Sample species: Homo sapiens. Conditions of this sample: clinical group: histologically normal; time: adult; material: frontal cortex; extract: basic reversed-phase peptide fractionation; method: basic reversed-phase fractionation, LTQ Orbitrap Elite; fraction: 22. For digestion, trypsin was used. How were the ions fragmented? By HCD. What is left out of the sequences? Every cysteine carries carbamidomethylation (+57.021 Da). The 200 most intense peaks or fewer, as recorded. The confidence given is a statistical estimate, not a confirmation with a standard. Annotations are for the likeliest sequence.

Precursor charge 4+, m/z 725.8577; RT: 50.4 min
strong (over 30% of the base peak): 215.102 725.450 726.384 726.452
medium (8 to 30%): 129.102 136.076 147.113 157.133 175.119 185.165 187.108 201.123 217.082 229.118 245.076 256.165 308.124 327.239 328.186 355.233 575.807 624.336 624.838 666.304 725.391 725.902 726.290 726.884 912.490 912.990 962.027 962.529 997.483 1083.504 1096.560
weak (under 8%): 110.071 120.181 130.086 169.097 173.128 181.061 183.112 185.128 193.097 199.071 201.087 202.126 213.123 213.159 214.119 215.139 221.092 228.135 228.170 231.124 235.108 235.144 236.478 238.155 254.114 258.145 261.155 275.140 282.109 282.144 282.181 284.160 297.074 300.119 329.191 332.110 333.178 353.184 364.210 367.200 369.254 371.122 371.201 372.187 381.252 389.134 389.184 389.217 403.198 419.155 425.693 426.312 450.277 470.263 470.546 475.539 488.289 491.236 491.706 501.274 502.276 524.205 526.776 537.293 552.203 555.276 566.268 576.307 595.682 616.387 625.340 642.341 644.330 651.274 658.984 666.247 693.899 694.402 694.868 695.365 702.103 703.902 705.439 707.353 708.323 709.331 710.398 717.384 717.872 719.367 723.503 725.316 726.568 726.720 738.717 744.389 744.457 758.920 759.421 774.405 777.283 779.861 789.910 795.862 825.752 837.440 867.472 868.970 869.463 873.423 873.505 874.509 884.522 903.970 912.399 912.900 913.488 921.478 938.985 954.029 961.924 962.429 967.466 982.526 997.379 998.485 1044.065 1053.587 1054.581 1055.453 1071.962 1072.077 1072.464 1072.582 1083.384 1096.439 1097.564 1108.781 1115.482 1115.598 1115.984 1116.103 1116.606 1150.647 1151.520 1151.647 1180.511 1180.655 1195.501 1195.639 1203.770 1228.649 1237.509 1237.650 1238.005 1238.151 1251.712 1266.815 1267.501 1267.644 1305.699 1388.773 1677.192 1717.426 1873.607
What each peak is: 215.102 b2, 328.186 b3, 129.102 y1-18, 136.076 immonium Y, 147.113 y1, 187.108 a2, 372.187 y4-17, 488.289 y5, 261.155 y3, 130.086 y1-17, 110.071 immonium H, 389.217 y4, 371.201 y4-18, 329.191 b3 iso1, 364.210 y7-17^2
Shortlist: {"VDLVDESGYVSGYKHAGTYDQKVQGGK": "60%"}
Precursor neutral mass: 2899.402 Da